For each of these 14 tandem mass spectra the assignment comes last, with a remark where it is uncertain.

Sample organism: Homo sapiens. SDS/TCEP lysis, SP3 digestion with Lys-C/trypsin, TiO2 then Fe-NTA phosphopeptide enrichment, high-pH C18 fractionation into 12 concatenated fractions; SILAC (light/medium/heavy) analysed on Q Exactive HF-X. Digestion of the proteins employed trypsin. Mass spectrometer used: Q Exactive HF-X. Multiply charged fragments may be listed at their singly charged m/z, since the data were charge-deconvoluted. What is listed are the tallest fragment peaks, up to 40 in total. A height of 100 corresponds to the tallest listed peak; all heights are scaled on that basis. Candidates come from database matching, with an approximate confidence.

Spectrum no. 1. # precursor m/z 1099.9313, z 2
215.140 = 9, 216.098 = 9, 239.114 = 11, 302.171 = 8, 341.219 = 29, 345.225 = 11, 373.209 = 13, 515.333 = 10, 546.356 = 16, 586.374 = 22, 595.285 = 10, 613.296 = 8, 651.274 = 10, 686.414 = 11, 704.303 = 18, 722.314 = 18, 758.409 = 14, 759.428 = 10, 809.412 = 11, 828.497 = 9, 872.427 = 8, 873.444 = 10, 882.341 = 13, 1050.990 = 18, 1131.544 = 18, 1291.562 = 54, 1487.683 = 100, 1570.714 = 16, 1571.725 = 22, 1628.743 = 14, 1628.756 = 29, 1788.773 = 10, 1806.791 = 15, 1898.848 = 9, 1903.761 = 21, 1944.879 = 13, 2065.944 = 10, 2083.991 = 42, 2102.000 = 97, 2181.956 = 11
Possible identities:
1) GGSYSQAAC(cam)SDSAQGSDVS(ph)LTA, tentative, 45%
2) GGSYSQAAC(cam)SDSAQGSDVSLT(ph)A, doubtful, 5%
3) none of these, tentative, 50%
The fragments leave the site open.
Identified fragments for the leading candidate: [(373.209, "y4-H3PO4"), (651.274, "b7"), (704.303, "b8-H2O"), (722.314, "b8"), (882.341, "b9")]

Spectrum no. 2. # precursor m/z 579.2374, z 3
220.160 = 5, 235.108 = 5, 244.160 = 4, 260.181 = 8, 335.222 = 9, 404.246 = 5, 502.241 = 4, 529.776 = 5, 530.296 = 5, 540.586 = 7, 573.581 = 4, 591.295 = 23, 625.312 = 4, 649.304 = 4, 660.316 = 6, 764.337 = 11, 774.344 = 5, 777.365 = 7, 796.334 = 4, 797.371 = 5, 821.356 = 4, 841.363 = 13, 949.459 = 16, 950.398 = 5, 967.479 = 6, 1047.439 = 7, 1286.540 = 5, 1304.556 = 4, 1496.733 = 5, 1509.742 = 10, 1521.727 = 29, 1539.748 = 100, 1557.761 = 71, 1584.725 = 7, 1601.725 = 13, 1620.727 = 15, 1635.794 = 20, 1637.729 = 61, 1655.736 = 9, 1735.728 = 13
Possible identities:
1) RRHSHS(ph)HS(ph)PMSTR, tentative, 45%
2) RRHS(ph)HSHS(ph)PMSTR, tentative, 45%
The fragments leave the site open.
Species: Homo sapiens
Identified fragments for the leading candidate: [(591.295, "y5"), (660.316, "y6-H3PO4"), (797.371, "y7-H3PO4"), (841.363, "b6"), (1047.439, "b8-H3PO4")]

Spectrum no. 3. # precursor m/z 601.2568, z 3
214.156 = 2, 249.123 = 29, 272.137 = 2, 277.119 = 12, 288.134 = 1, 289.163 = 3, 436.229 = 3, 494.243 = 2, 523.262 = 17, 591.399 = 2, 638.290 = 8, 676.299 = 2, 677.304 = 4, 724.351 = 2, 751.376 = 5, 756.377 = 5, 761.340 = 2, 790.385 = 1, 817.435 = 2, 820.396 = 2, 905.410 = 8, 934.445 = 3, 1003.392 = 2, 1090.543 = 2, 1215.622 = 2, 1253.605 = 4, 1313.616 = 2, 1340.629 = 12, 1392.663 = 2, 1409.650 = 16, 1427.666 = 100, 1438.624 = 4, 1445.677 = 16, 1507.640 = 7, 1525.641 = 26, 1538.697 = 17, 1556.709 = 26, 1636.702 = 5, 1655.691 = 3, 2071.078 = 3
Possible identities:
1) FESSYRNS(ph)LDSFGGR, fairly confident, 95%
Calculated monoisotopic mass: 1800.7468 Da | Species: Homo sapiens
Identified fragments: [(249.123, "a2"), (272.137, "y3-NH3"), (277.119, "b2"), (289.163, "y3"), (436.229, "y4"), (523.262, "y5"), (638.290, "y6"), (676.299, "y11^2+"), (751.376, "y7"), (820.396, "y8-H3PO4"), (934.445, "y9-H3PO4"), (1090.543, "y10-H3PO4"), (1253.605, "y11-H3PO4"), (1340.629, "y12-H3PO4"), (1427.666, "y13-H3PO4"), (1438.624, "y12"), (1507.640, "y13-H2O"), (1525.641, "y13"), (1556.709, "y14-H3PO4"), (1636.702, "y14-H2O")]

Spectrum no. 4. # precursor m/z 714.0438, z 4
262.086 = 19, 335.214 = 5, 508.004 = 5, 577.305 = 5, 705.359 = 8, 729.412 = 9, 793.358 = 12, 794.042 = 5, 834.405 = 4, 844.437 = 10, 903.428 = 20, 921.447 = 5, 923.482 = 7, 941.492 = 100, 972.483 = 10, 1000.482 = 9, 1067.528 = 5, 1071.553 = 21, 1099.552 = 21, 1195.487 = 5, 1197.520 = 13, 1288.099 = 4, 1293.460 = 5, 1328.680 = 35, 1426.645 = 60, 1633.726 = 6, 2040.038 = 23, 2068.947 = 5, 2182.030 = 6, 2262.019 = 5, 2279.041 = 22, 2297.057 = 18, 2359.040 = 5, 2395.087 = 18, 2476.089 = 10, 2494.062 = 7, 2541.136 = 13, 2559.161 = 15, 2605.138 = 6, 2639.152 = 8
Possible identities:
1) NM(ox)VDLVNTHHLHS(ph)S(ph)SDDEDDRLK, doubtful, 15%
2) NM(ox)VDLVNTHHLHS(ph)SS(ph)DDEDDRLK, doubtful, 15%
3) NM(ox)VDLVNTHHLHSS(ph)S(ph)DDEDDRLK, doubtful, 10%
4) NM(ox)VDLVNT(ph)HHLHS(ph)SSDDEDDRLK, doubtful, 5%
5) none of these, tentative, 55%
The fragments leave the site open.
Identified fragments for the leading candidate: [(262.086, "b2"), (903.428, "b8"), (2494.062, "y21-H3PO4")]

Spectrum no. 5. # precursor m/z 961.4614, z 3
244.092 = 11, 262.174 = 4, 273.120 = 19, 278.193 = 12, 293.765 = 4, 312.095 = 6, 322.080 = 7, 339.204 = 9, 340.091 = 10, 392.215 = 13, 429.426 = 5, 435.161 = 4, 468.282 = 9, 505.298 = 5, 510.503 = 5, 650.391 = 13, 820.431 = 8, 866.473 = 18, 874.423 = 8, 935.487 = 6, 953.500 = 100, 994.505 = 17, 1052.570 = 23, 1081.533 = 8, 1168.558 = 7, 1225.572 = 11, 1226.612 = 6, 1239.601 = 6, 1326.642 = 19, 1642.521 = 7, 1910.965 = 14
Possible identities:
1) S(ph)ATLLYDQPLQVFTGSSSSSDLISGTK, leaning, 80%
2) SAT(ph)LLYDQPLQVFTGSSSSSDLISGTK, doubtful, 10%
The fragments leave the site open.
Species: Homo sapiens
Identified fragments for the leading candidate: [(312.095, "a3"), (322.080, "b3-H2O"), (339.204, "int. QPL"), (340.091, "b3"), (392.215, "y4"), (435.161, "b4-H2O"), (468.282, "b5-H3PO4"), (505.298, "y5"), (820.431, "y8"), (874.423, "b8-H3PO4"), (994.505, "y10"), (1081.533, "y11"), (1168.558, "y12"), (1225.572, "y13"), (1326.642, "y14"), (1910.965, "y19")]

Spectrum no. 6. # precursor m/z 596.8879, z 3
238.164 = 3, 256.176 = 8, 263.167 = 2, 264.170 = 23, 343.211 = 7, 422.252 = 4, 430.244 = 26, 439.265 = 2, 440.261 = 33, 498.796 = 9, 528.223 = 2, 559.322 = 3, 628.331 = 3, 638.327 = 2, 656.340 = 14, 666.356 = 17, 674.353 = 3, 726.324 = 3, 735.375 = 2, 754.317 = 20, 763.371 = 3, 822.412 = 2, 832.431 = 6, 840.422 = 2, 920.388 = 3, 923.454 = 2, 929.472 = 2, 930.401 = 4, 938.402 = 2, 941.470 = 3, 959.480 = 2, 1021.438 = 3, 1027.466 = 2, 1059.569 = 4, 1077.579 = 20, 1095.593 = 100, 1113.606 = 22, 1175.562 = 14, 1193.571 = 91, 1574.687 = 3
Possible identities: unidentified

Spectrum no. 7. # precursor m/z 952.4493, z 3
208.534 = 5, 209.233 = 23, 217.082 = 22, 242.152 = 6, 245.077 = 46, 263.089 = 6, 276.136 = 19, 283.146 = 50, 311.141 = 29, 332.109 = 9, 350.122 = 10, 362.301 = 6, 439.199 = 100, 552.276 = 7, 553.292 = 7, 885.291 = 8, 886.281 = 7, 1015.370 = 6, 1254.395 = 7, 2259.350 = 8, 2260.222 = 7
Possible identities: no peptide assigned

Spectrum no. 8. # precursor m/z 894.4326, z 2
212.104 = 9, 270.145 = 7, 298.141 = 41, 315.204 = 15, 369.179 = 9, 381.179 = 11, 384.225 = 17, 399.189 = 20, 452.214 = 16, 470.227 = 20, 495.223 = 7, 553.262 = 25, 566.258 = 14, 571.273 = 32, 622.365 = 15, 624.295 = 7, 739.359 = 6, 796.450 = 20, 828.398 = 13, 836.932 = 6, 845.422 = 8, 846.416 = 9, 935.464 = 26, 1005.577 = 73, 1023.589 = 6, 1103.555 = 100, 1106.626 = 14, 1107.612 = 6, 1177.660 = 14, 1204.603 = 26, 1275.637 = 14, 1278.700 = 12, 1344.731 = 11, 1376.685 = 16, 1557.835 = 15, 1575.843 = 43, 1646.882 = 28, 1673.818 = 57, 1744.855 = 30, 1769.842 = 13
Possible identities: none found

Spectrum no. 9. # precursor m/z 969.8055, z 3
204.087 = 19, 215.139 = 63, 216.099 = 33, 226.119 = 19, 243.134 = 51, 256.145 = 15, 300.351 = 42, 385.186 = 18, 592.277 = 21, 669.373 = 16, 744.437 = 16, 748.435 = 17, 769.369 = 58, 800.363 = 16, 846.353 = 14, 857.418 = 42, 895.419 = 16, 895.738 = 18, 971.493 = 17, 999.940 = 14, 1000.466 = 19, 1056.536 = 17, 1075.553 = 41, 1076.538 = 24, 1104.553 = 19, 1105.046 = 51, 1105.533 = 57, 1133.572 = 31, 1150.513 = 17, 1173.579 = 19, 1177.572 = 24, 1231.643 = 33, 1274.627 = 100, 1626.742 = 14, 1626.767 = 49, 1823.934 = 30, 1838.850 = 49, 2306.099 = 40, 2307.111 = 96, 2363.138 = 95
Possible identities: no confident match

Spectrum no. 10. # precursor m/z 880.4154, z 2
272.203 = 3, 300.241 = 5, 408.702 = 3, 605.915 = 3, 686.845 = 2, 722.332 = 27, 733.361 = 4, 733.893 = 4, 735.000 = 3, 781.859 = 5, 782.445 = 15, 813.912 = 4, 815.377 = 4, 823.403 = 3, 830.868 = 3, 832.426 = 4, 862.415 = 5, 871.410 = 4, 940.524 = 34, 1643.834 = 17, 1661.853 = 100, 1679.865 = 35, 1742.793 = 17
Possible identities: unknown

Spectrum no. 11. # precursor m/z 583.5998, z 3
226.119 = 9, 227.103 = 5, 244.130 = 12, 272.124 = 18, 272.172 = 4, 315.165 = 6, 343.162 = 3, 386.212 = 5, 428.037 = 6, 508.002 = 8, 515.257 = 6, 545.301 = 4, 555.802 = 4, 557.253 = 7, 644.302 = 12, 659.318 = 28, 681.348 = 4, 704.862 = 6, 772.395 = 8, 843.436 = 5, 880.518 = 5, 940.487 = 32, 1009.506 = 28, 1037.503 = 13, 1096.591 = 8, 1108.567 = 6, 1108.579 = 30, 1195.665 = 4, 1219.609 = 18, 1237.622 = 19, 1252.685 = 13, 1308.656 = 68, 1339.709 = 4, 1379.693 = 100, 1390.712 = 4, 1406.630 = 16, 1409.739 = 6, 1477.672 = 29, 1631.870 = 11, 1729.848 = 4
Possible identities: unknown

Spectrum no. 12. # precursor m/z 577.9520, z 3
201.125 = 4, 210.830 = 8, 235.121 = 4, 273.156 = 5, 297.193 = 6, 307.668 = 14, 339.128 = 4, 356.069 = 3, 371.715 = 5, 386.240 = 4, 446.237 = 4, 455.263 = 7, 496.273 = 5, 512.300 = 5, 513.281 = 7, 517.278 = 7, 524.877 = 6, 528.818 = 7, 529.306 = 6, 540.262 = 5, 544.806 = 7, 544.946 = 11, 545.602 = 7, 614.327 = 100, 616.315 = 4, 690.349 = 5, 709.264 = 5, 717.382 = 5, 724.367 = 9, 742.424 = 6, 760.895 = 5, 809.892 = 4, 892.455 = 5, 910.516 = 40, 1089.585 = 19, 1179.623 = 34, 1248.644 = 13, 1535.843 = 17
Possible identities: none found

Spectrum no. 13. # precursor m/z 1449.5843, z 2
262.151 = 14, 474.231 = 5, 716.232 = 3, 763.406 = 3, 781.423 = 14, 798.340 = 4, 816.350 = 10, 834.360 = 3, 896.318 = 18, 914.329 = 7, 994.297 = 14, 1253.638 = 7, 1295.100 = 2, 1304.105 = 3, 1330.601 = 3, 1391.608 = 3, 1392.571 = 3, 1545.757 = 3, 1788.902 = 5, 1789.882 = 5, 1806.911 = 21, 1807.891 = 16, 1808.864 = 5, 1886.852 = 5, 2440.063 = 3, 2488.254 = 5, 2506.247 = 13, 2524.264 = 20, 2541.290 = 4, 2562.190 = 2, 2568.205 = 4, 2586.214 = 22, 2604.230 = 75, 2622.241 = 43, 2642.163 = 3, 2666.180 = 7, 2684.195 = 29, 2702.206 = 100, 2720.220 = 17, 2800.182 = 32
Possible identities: no confident match

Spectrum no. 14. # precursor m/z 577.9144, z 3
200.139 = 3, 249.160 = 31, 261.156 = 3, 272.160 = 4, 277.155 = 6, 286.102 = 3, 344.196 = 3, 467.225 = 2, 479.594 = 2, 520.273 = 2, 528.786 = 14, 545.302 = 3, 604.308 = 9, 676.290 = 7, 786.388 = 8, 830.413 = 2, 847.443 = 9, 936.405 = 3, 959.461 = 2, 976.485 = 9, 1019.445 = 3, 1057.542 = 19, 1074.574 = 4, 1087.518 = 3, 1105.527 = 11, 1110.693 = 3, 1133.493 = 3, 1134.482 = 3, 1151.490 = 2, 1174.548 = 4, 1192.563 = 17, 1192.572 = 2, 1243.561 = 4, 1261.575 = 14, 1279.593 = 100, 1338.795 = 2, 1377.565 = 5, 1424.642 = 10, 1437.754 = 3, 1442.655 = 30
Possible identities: unassigned